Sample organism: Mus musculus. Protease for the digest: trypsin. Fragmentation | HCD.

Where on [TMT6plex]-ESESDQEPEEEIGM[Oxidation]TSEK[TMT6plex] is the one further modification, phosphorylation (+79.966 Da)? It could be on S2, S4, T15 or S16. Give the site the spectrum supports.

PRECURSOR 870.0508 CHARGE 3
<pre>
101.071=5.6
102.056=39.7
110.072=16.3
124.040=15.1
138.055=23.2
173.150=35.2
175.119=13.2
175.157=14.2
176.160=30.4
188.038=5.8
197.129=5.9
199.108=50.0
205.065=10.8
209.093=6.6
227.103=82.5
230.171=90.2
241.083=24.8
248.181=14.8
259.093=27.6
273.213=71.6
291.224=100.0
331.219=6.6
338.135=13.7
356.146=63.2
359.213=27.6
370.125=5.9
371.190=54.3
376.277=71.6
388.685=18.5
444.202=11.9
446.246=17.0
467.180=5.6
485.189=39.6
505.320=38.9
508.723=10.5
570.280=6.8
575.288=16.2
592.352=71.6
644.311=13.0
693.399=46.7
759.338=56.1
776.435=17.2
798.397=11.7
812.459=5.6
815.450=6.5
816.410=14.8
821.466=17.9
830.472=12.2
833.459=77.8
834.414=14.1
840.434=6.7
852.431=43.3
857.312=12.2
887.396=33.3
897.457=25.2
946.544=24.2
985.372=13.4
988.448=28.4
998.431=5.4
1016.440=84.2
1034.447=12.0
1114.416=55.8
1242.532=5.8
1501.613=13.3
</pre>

The modification is located at S4, i.e. [TMT6plex]-ESES[Phospho]DQEPEEEIGM[Oxidation]TSEK[TMT6plex]. The evidence from b2 at 446.246 and b3 at 575.288 fits S4 and not S2. ion(s): y4 at 693.399, y6 at 897.457 and b7 at 1114.416 | fits: S4 | does not fit: T15. It is S4, and not S16, that fits y3 at 592.352, y4 at 693.399 and b7 at 1114.416.

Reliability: very high
Annotated peaks:
101.071 imm(Q)
102.056 imm(E)
230.171 tag ion
331.219 a1
338.135 int. EPE-H2O
356.146 int. EPE
359.213 b1
376.277 y1
446.246 b2
485.189 int. EPEE
505.320 y2
575.288 b3
592.352 y3
644.311 b4-H3PO4
693.399 y4
759.338 b5-H3PO4
776.435 y5-CH4SO
833.459 y6-CH4SO
840.434 y5
857.312 b5
887.396 b6-H3PO4
897.457 y6
946.544 y7-CH4SO
985.372 b6
1016.440 b7-H3PO4
1114.416 b7
1242.532 b9-H3PO4